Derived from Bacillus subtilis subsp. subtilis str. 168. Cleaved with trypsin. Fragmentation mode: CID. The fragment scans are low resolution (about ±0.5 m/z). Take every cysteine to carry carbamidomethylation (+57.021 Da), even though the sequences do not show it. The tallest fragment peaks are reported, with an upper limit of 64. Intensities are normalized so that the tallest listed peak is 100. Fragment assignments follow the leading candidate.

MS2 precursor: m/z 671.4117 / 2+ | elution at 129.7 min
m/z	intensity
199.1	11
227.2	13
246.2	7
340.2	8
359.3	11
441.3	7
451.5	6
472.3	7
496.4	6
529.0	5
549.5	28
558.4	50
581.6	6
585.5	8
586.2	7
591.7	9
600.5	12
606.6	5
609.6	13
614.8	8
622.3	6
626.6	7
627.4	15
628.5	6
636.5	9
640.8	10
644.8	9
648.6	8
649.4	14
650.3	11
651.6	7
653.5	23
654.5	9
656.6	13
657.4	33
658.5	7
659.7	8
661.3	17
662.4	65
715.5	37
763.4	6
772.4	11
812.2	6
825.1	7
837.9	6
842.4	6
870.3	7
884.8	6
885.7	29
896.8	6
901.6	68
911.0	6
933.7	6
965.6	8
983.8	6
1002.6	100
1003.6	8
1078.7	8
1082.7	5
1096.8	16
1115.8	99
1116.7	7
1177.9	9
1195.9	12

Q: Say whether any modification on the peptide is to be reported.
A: No, there is none to report.

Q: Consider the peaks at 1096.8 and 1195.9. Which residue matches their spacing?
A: The interval measures 99.1 and matches valine (V), residue mass 99.1.

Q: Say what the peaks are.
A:
a2 199.1
b2 227.2
y2 246.2
y3 359.3
b4 441.3
y7++ 451.5
y4 472.3
y9-H2O++ 549.5
y9++ 558.4
y5 600.5
b5 627.4
b5 isotope 628.5
prec-H2O++ 662.4
y6 715.5
y7 901.6
b8-H2O 965.6
b8 983.8
y8 1002.6
y8 isotope 1003.6
b9-H2O 1078.7
b9 1096.8
y9 1115.8
y9 isotope 1116.7
b10 1195.9

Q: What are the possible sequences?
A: LILTWDQLIVK [confident]

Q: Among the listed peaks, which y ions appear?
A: y2, y3, y4, y5, y6, y7, y8 and y9.

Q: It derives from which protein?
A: Flagellar protein FliT (fliT, P39740), residues 59 to 69.

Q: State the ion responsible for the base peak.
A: m/z 1002.6: y8, the last 8 residues (TWDQLIVK), charge 1+.

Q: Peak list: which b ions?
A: b2, b4, b5, b8, b9 and b10.